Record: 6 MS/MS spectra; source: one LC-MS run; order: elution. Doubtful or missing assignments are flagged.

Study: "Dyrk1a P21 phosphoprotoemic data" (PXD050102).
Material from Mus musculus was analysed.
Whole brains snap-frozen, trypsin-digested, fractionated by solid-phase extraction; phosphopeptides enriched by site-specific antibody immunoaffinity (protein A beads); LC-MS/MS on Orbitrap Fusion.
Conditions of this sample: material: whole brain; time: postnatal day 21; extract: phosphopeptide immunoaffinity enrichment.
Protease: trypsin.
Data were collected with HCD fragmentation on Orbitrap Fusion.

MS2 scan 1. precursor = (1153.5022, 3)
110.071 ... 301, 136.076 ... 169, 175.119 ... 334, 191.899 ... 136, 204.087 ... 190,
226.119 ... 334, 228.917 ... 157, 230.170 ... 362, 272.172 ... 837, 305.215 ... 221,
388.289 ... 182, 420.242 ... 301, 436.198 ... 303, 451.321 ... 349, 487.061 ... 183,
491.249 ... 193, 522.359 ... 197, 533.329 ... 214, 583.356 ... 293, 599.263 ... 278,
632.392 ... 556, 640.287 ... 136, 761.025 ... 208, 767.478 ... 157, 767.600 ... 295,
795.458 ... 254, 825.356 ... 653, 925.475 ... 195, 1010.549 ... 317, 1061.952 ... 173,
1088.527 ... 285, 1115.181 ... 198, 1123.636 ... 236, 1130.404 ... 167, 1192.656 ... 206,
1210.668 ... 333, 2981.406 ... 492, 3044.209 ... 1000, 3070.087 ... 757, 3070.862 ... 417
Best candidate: (+304.21)-DLVYSQLSPQYHNLSYS(+79.97)SS(+79.97)PEYTC(+57.02)R
Posterior probability: 0.25
Runners-up: (+304.21)-DLVYSQLSPQYHNLSYSS(+79.97)S(+79.97)PEYTC(+57.02)R (confidence 0.20); (+304.21)-DLVYSQLSPQYHNLS(+79.97)YSSS(+79.97)PEYTC(+57.02)R (confidence 0.15); (+304.21)-DLVYSQLSPQYHNLSY(+79.97)SSS(+79.97)PEYTC(+57.02)R (confidence 0.15); something else (confidence 0.25)
Localization is not certain.
Identified fragments (best match):
110.071 ... 301 immonium H, 136.076 ... 169 immonium Y, 175.119 ... 334 y(1), 191.899 ... 136 ?, 204.087 ... 190 ?,
226.119 ... 334 ?, 228.917 ... 157 ?, 230.170 ... 362 ?, 272.172 ... 837 ?, 305.215 ... 221 tag ion,
388.289 ... 182 ?, 420.242 ... 301 b(1), 436.198 ... 303 y(3), 451.321 ... 349 ?, 487.061 ... 183 ?,
491.249 ... 193 ?, 522.359 ... 197 ?, 533.329 ... 214 b(2), 583.356 ... 293 ?, 599.263 ... 278 y(4),
632.392 ... 556 b(3), 640.287 ... 136 PQYHN internal, 761.025 ... 208 ?, 767.478 ... 157 ?, 767.600 ... 295 ?,
795.458 ... 254 b(4), 825.356 ... 653 y(6), 925.475 ... 195 b(13)²⁺, 1010.549 ... 317 b(6), 1061.952 ... 173 ?,
1088.527 ... 285 ?, 1115.181 ... 198 ?, 1123.636 ... 236 b(7), 1130.404 ... 167 ?, 1192.656 ... 206 b(8)-H2O,
1210.668 ... 333 b(8), 2981.406 ... 492 ?, 3044.209 ... 1000 ?, 3070.087 ... 757 ?, 3070.862 ... 417 ?

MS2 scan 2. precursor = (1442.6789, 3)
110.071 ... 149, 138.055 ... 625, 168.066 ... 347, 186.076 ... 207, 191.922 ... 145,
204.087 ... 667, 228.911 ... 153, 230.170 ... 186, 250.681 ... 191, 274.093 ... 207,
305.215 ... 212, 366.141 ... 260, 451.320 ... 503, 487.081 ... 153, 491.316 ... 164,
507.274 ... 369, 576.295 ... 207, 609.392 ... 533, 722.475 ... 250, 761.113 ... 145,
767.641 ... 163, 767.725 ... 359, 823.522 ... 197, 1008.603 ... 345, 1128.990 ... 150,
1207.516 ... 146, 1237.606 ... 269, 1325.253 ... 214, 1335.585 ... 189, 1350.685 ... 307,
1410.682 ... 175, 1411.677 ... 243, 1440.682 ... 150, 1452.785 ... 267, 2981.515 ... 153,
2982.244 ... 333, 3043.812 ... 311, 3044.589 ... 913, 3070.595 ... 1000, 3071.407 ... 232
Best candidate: (+304.21)-SDS(+79.97)SEGFLQLPHQDSQDSSSVGSNSLEDGQTLGTK(+304.21)
Posterior probability: 0.65
Runners-up: (+304.21)-SDSS(+79.97)EGFLQLPHQDSQDSSSVGSNSLEDGQTLGTK(+304.21) (confidence 0.20)
Localization is not certain.
Identified fragments (best match):
110.071 ... 149 immonium H, 138.055 ... 625 ?, 168.066 ... 347 ?, 186.076 ... 207 ?, 191.922 ... 145 ?,
204.087 ... 667 ?, 228.911 ... 153 ?, 230.170 ... 186 ?, 250.681 ... 191 ?, 274.093 ... 207 ?,
305.215 ... 212 tag ion, 366.141 ... 260 ?, 451.320 ... 503 y(1), 487.081 ... 153 ?, 491.316 ... 164 ?,
507.274 ... 369 b(2), 576.295 ... 207 b(3)-H3PO4, 609.392 ... 533 y(3), 722.475 ... 250 y(4), 761.113 ... 145 ?,
767.641 ... 163 ?, 767.725 ... 359 ?, 823.522 ... 197 y(5), 1008.603 ... 345 y(7), 1128.990 ... 150 ?,
1207.516 ... 146 b(8), 1237.606 ... 269 b(9)-H3PO4, 1325.253 ... 214 ?, 1335.585 ... 189 b(9), 1350.685 ... 307 b(10)-H3PO4,
1410.682 ... 175 ?, 1411.677 ... 243 ?, 1440.682 ... 150 ?, 1452.785 ... 267 y(11), 2981.515 ... 153 ?,
2982.244 ... 333 ?, 3043.812 ... 311 ?, 3044.589 ... 913 ?, 3070.595 ... 1000 ?, 3071.407 ... 232 ?

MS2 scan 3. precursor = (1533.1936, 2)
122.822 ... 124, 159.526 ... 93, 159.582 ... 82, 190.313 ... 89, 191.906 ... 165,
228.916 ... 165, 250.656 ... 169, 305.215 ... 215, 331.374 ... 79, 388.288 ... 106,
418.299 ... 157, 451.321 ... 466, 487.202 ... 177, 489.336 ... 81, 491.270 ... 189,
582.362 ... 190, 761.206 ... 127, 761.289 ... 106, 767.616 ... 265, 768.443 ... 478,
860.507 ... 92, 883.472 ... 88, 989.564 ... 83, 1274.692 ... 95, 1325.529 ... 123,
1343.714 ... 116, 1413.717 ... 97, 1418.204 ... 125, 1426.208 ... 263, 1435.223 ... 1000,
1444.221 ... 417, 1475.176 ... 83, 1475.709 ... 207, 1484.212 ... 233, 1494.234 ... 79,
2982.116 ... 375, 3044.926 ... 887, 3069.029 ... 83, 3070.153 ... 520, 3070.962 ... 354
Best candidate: (+304.21)-IAELEEERS(+79.97)QGSTSNS(+79.97)DWMK(+304.21)
Posterior probability: 0.20
Runners-up: (+304.21)-IAELEEERS(+79.97)QGSTS(+79.97)NSDWMK(+304.21) (confidence 0.15); (+304.21)-IAELEEERS(+79.97)QGS(+79.97)TSNSDWMK(+304.21) (confidence 0.15); (+304.21)-IAELEEERSQGS(+79.97)TSNS(+79.97)DWMK(+304.21) (confidence 0.10); something else (confidence 0.40)
Localization is not certain.
Identified fragments (best match):
122.822 ... 124 ?, 159.526 ... 93 ?, 159.582 ... 82 ?, 190.313 ... 89 ?, 191.906 ... 165 ?,
228.916 ... 165 ?, 250.656 ... 169 ?, 305.215 ... 215 tag ion, 331.374 ... 79 ?, 388.288 ... 106 ?,
418.299 ... 157 b(1), 451.321 ... 466 y(1), 487.202 ... 177 ?, 489.336 ... 81 b(2), 491.270 ... 189 ?,
582.362 ... 190 y(2), 761.206 ... 127 ?, 761.289 ... 106 ?, 767.616 ... 265 ?, 768.443 ... 478 y(3),
860.507 ... 92 b(5), 883.472 ... 88 y(4), 989.564 ... 83 ?, 1274.692 ... 95 b(8), 1325.529 ... 123 ?,
1343.714 ... 116 b(9)-H3PO4, 1413.717 ... 97 ?, 1418.204 ... 125 ?, 1426.208 ... 263 ?, 1435.223 ... 1000 ?,
1444.221 ... 417 ?, 1475.176 ... 83 ?, 1475.709 ... 207 ?, 1484.212 ... 233 p-H3PO4²⁺, 1494.234 ... 79 ?,
2982.116 ... 375 ?, 3044.926 ... 887 ?, 3069.029 ... 83 ?, 3070.153 ... 520 ?, 3070.962 ... 354 ?

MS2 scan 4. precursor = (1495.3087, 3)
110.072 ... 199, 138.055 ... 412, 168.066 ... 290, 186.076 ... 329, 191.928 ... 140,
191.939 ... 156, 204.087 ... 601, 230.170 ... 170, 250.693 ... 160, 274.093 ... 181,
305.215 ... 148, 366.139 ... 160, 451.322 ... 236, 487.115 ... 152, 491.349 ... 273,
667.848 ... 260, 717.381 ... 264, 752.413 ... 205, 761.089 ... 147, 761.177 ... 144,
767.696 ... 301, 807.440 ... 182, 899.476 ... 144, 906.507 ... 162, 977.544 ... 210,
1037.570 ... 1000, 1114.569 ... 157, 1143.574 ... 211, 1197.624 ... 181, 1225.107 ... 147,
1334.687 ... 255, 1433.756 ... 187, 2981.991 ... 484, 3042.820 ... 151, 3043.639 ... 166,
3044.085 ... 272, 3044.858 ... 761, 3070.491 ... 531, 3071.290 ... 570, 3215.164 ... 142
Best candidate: (+304.21)-C(+57.02)TIAGVAYGHVPEPEDYGC(+57.02)S(+79.97)PDEWQS(+79.97)SQFGDEK(+304.21)
Posterior probability: 0.60
Runners-up: (+304.21)-C(+57.02)TIAGVAYGHVPEPEDY(+79.97)GC(+57.02)S(+79.97)PDEWQSSQFGDEK(+304.21) (confidence 0.15); (+304.21)-C(+57.02)TIAGVAYGHVPEPEDY(+79.97)GC(+57.02)SPDEWQS(+79.97)SQFGDEK(+304.21) (confidence 0.10); something else (confidence 0.15)
Localization is not certain.
Identified fragments (best match):
110.072 ... 199 immonium H, 138.055 ... 412 ?, 168.066 ... 290 ?, 186.076 ... 329 ?, 191.928 ... 140 ?,
191.939 ... 156 ?, 204.087 ... 601 ?, 230.170 ... 170 ?, 250.693 ... 160 ?, 274.093 ... 181 ?,
305.215 ... 148 tag ion, 366.139 ... 160 ?, 451.322 ... 236 y(1), 487.115 ... 152 ?, 491.349 ... 273 ?,
667.848 ... 260 b(10)²⁺, 717.381 ... 264 b(11)²⁺, 752.413 ... 205 y(4), 761.089 ... 147 ?, 761.177 ... 144 ?,
767.696 ... 301 ?, 807.440 ... 182 b(5), 899.476 ... 144 y(5), 906.507 ... 162 b(6), 977.544 ... 210 b(7),
1037.570 ... 1000 ?, 1114.569 ... 157 y(7), 1143.574 ... 211 ?, 1197.624 ... 181 b(9), 1225.107 ... 147 ?,
1334.687 ... 255 b(10), 1433.756 ... 187 b(11), 2981.991 ... 484 ?, 3042.820 ... 151 ?, 3043.639 ... 166 ?,
3044.085 ... 272 ?, 3044.858 ... 761 ?, 3070.491 ... 531 ?, 3071.290 ... 570 ?, 3215.164 ... 142 ?

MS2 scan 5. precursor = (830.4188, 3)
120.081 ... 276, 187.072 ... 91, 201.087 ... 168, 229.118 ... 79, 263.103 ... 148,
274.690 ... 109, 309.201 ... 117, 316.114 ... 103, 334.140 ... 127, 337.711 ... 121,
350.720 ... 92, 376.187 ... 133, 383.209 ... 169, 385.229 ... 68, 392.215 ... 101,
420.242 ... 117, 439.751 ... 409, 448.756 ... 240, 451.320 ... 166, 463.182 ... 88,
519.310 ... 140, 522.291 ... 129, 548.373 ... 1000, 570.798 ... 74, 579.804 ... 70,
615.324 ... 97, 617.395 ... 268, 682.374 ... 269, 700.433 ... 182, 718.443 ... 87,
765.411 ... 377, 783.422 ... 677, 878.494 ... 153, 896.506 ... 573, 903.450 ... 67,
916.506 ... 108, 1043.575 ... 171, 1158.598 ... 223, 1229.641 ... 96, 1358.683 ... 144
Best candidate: (+304.21)-DVYTIFDAEVESTS(+79.97)PK(+304.21)
Posterior probability: 0.99
Runners-up: -
Identified fragments:
120.081 ... 276 immonium F, 187.072 ... 91 DA internal, 201.087 ... 168 AE internal, 229.118 ... 79 EV internal, 263.103 ... 148 FD internal,
274.690 ... 109 y(2)²⁺, 309.201 ... 117 y(3)-H3PO4²⁺, 316.114 ... 103 DAE internal, 334.140 ... 127 FDA internal, 337.711 ... 121 ?,
350.720 ... 92 ?, 376.187 ... 133 IFD internal, 383.209 ... 169 ?, 385.229 ... 68 ?, 392.215 ... 101 ?,
420.242 ... 117 b(1), 439.751 ... 409 ?, 448.756 ... 240 ?, 451.320 ... 166 y(1), 463.182 ... 88 FDAE internal,
519.310 ... 140 b(2), 522.291 ... 129 ?, 548.373 ... 1000 y(2), 570.798 ... 74 ?, 579.804 ... 70 ?,
615.324 ... 97 ?, 617.395 ... 268 y(3)-H3PO4, 682.374 ... 269 b(3), 700.433 ... 182 ?, 718.443 ... 87 y(4)-H3PO4,
765.411 ... 377 b(4)-H2O, 783.422 ... 677 b(4), 878.494 ... 153 b(5)-H2O, 896.506 ... 573 b(5), 903.450 ... 67 y(5),
916.506 ... 108 ?, 1043.575 ... 171 b(6), 1158.598 ... 223 b(7), 1229.641 ... 96 b(8), 1358.683 ... 144 b(9)

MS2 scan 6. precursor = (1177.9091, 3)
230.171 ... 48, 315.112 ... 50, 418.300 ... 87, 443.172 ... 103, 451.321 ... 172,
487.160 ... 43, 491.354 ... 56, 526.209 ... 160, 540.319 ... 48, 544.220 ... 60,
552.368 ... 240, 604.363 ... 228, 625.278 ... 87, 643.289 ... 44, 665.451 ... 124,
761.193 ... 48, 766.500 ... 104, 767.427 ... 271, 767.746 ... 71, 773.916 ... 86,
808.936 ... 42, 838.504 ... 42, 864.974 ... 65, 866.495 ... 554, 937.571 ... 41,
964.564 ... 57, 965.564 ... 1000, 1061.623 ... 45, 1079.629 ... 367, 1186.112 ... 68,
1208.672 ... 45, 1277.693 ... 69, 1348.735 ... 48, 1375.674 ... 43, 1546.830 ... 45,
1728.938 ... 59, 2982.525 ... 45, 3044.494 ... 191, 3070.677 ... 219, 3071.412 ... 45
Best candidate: (+304.21)-LADYVVPGC(+57.02)QTVLS(+79.97)PTAS(+79.97)EPDTTLTK(+304.21)
Posterior probability: 0.85
Runners-up: (+304.21)-LADYVVPGC(+57.02)QT(+79.97)VLSPTAS(+79.97)EPDTTLTK(+304.21) (confidence 0.10)
Localization is not certain.
Identified fragments (best match):
230.171 ... 48 ?, 315.112 ... 50 PGC(+57.02) internal, 418.300 ... 87 b(1), 443.172 ... 103 PGC(+57.02)Q internal, 451.321 ... 172 y(1),
487.160 ... 43 ?, 491.354 ... 56 ?, 526.209 ... 160 ?, 540.319 ... 48 y(7)²⁺, 544.220 ... 60 PGC(+57.02)QT internal,
552.368 ... 240 y(2), 604.363 ... 228 b(3), 625.278 ... 87 ?, 643.289 ... 44 PGC(+57.02)QTV internal, 665.451 ... 124 y(3),
761.193 ... 48 ?, 766.500 ... 104 y(4), 767.427 ... 271 b(4), 767.746 ... 71 ?, 773.916 ... 86 y(12)-H3PO4²⁺,
808.936 ... 42 ?, 838.504 ... 42 a(5), 864.974 ... 65 ?, 866.495 ... 554 b(5), 937.571 ... 41 a(6),
964.564 ... 57 y(6)-H2O, 965.564 ... 1000 b(6), 1061.623 ... 45 y(7)-H2O, 1079.629 ... 367 y(7), 1186.112 ... 68 ?,
1208.672 ... 45 y(8), 1277.693 ... 69 y(9)-H3PO4, 1348.735 ... 48 y(10)-H3PO4, 1375.674 ... 43 y(9), 1546.830 ... 45 y(12)-H3PO4,
1728.938 ... 59 ?, 2982.525 ... 45 ?, 3044.494 ... 191 ?, 3070.677 ... 219 ?, 3071.412 ... 45 ?